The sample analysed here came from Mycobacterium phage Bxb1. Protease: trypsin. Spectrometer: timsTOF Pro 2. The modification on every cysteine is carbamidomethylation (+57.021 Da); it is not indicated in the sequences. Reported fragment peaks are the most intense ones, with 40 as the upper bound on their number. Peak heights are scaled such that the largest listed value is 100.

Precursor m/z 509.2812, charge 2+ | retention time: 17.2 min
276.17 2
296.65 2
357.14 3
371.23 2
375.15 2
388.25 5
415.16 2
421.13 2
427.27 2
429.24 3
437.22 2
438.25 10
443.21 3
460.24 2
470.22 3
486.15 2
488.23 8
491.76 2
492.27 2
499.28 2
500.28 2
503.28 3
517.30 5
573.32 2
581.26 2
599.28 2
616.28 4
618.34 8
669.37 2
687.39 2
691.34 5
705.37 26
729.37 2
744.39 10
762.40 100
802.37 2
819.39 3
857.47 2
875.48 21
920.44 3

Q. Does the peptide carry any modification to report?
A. Nope.

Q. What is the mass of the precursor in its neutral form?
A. With 1.00728 as the proton mass, (m/z − 1.00728) × 2 = 1016.548 Da.

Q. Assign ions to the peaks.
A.
  388.25 y3
  517.30 y4
  618.34 y5
  705.37 y6
  762.40 y7
  875.48 y8
  438.25 y8^2+
  371.23 y3-NH3
  499.28 y4-H2O
  744.39 y7-H2O
  857.47 y8-H2O
  429.24 y8-H2O^2+
  500.28 precursor-H2O^2+
  375.15 int GSTE

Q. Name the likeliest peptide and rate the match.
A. AAIGSTEIQK
Reliability: very high

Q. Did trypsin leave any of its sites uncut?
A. No.

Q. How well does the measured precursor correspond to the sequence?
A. Taking 509.2824 as the calculated m/z, the error equals -2.3 ppm.